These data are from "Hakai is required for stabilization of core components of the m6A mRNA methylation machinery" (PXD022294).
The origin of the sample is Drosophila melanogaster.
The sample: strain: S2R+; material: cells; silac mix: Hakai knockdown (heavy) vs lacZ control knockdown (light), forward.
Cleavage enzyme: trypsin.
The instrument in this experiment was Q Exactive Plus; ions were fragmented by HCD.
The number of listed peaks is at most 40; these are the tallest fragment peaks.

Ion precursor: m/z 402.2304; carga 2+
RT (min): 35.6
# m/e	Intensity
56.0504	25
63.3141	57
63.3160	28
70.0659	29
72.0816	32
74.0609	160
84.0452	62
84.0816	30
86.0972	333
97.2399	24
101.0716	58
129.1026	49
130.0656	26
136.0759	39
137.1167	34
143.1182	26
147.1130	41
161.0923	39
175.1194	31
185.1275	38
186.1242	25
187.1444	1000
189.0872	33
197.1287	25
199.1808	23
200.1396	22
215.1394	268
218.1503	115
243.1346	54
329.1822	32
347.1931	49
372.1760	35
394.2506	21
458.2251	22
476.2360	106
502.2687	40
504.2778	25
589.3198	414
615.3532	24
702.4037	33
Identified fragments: 74.06 [a1] | 84.05 [immonium E-H2O] | 84.08 [immonium K-NH3] | 86.10 [immonium L/I] | 129.10 [y1-H2O] | 147.11 [y1] | 187.14 [a2] | 197.13 [b2-H2O] | 200.14 [y2-H2O] | 215.14 [b2] | 218.15 [y2] | 243.13 [int. LE] | 329.18 [y3-H2O] | 347.19 [y3] | 372.18 [int. LEE] | 458.23 [y4-H2O] | 476.24 [y4] | 589.32 [y5] | 702.40 [y6]
Ranked matches:
  TLLEEAK, 99%
PTMs: none
Elemental formula: C35H62N8O13
Explained intensity: 81%
Bond coverage: 6 of 6
Precursor neutral mass: 802.446 Da